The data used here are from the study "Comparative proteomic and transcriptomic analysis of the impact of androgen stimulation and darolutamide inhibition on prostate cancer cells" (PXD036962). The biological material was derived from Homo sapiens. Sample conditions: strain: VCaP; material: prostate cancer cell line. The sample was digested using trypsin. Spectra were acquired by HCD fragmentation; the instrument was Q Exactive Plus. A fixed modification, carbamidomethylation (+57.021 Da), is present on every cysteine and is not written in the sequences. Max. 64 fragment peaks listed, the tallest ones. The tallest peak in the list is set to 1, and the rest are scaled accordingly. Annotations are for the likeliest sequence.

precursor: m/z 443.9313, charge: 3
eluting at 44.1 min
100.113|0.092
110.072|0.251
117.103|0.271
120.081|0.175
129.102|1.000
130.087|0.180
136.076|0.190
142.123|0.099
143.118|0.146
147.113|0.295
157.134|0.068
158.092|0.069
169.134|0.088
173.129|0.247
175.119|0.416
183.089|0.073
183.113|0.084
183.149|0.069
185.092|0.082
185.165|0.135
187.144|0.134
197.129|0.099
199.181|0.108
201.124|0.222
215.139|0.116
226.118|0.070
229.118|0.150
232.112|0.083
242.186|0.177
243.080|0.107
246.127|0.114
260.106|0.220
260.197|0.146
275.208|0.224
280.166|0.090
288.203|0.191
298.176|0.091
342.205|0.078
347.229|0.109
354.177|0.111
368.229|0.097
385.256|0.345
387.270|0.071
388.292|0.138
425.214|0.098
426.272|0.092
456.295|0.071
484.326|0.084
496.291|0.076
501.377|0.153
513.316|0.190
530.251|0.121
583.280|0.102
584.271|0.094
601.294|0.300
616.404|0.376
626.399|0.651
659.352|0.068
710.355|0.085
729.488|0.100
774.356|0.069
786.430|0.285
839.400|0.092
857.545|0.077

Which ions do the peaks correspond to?
y_1 +K: 147.11
y_2 +K: 275.21
y_3 +L: 388.29
y_4 +L: 501.38
y_5 +D: 616.40
y_6 +L: 729.49
y_8 +GA: 857.55
b_6: 601.29
y_1-H2O: 129.10
y_1-NH3: 130.09
b_2-NH3: 226.12
b_6-H2O: 583.28
b_6-NH3: 584.27
int. LDL: 342.21

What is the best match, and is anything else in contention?
1) KNTEGALDLLKK: near certain

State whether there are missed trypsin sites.
2, namely after K1 and K11.

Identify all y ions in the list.
y1, y2, y3, y4, y5, y6 and y8.

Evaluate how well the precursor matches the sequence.
Expected m/z 443.9294; deviation +4.3 ppm.

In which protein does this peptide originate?
Transcription elongation factor A protein 3 (TCEA3, O75764), residues 21 to 32.